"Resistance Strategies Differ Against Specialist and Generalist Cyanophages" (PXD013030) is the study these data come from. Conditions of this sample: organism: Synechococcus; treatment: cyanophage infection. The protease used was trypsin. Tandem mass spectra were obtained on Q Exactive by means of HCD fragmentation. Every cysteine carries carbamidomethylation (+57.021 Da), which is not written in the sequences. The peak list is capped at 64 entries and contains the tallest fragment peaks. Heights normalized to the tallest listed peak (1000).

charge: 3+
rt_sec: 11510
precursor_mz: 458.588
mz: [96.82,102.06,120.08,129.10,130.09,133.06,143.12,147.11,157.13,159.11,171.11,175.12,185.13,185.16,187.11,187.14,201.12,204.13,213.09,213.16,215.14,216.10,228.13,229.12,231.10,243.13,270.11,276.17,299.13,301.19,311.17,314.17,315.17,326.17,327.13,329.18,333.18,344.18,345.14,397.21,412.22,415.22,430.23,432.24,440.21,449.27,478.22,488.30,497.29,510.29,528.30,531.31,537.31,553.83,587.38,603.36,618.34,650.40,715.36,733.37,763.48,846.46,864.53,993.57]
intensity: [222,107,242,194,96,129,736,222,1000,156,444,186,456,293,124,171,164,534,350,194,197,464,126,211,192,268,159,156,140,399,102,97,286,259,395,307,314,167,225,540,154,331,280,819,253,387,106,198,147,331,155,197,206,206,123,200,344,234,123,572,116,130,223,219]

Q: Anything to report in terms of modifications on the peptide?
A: No, none.

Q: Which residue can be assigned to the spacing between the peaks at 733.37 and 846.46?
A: Observed 113.09, residue mass 113.08, matched to leucine or isoleucine (L/I).

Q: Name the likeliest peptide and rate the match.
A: AIETIIDSVVEGK, near certain, 99%

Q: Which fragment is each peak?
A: imm(E) at 102.06, y1-H2O at 129.10, y1-NH3 at 130.09, y1 at 147.11, a2 at 157.13, b2 at 185.13, y2-NH3 at 187.11, y2 at 204.13, b3 at 314.17, y3-H2O at 315.17, int. IET-H2O at 326.17, y3 at 333.18, int. IET at 344.18, b4-H2O at 397.21, b4 at 415.22, y4 at 432.24, b5-H2O at 510.29, b5 at 528.30, y5 at 531.31, y6 at 618.34, y7-H2O at 715.36, y7 at 733.37, y8 at 846.46